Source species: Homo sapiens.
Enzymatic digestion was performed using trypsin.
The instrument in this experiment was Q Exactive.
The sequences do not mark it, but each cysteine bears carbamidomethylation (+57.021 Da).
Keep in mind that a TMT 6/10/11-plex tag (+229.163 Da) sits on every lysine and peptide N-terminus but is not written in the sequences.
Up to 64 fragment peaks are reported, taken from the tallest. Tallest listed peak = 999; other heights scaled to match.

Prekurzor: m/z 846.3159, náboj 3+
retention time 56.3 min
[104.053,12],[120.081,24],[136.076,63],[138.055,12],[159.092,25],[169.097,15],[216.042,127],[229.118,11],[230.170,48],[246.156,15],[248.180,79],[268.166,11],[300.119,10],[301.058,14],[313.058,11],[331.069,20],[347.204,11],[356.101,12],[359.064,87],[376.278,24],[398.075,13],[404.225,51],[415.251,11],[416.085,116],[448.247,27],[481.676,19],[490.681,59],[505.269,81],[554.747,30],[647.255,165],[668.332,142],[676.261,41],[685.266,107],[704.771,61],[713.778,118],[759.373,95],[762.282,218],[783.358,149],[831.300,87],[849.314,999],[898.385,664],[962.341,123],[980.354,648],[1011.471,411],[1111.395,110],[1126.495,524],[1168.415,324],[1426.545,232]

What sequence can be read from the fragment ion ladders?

Neutral precursor mass: 2535.926 Da, from m/z 846.3159 at charge 3+.

We read the y series from the C-terminus, starting from water plus a proton (19.018):
y2 246.156: +227.138 = possibly A + R, or L/I + N, or Q + V
y3 347.204: +101.048 = T
y4 404.225: +57.021 = G
y5 647.255: +243.030 = Y(+79.97)
y6 762.282: +115.027 = D
y7 849.314: +87.032 = S
y8 980.354: +131.040 = M
y9 1111.395: +131.041 = M
y10 1168.415: +57.020 = G
How far from the last y ion to MH+? 1368.52 = unidentified residues

b series, N-terminal end first, starting from the mass of a proton (1.007):
b2 448.247: +447.240 = possibly A + M(+15.99), or M + S, after taking off the terminal +229.16
b3 505.269: +57.022 = G
b4 668.332: +163.063 = Y
b5 783.358: +115.026 = D
b6 898.385: +115.027 = D
b7 1011.471: +113.086 = L/I
b8 1126.495: +115.024 = D
b ion 1426.545: +300.050 = unidentified residues

Across the two ladders, b 1126.495 to the complement of y 1168.415: 243.03 = Y(+79.97)

That gives [447.240]GYDDLDY[Phospho]GMMSDY[Phospho]GT[227.138]; these steps do not settle the rest. Mass does not tell L from I, so L stands for either.

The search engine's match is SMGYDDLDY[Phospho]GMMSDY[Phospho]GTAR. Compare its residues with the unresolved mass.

447.240: [TMT6plex]-SM, 447.235 by calculation
227.138: AR, 227.138 by calculation
Peptide mass: 2535.924 Da (calculated).

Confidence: very high, 99%
Identified fragments: 104.053: Imm-M; 136.076: Imm-Y; 216.042: Imm-Y(ph); 229.118: int. DL; 230.170: intact tag; 246.156: y2; 301.058: int. Y[Phospho]G; 331.069: int. DY[Phospho]-CO; 347.204: y3; 359.064: int. DY[Phospho]; 404.225: y4; 416.085: int. DY[Phospho]G; 448.247: b2; 481.676: y8-H2O++; 490.681: y8++; 505.269: b3; 647.255: y5; 668.332: b4; 762.282: y6; 783.358: b5; 831.300: y7-H2O; 849.314: y7; 898.385: b6; 962.341: y8-H2O; 980.354: y8; 1011.471: b7; 1111.395: y9; 1126.495: b8; 1168.415: y10; 1426.545: b10